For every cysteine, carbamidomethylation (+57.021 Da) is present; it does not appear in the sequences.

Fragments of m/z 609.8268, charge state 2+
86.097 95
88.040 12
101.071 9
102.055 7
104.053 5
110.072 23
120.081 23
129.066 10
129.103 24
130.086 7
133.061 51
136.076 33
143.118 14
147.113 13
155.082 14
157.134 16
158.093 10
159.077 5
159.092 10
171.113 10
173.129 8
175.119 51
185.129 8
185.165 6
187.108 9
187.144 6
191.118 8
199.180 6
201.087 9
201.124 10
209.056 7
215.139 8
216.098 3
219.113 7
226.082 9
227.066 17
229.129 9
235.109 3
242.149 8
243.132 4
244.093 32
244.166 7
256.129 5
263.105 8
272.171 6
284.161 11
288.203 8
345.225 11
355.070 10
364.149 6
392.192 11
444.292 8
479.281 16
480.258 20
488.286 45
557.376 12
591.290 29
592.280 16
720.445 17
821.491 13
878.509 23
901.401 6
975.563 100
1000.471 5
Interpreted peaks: 175.119 [y1] | 288.203 [y2] | 345.225 [y3] | 444.292 [y4] | 557.376 [y5] | 720.445 [y6] | 821.491 [y7] | 878.509 [y8] | 975.563 [y9] | 488.286 [y9++] | 244.093 [b2] | 158.093 [y1-NH3] | 479.281 [y9-H2O++] | 226.082 [b2-H2O] | 227.066 [b2-NH3] | 88.040 [a1] | 216.098 [a2] | 143.118 [GL-CO internal] | 155.082 [PG internal] | 159.077 [GT internal] | 171.113 [GL internal] | 256.129 [PGT internal] | 86.097 [imm(L/I)] | 101.071 [imm(Q)] | 136.076 [imm(Y)]
Candidate: DQPGTYLVGLR (prob. 99%)
Modified residues: none
Calculated mass: 1217.6404 Da
Mass error: -1.1 ppm
Intensity explained: 56%
Cleavages seen: 9 of 10
Neutral mass: 1217.639 Da

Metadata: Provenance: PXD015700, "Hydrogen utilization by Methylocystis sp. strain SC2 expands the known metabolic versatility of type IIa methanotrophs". Origin (species): Methylocystis hydrogenophila. Sample conditions: strain: SC2; material: cells. Digestion was done with trypsin. The instrument in this experiment was Q Exactive.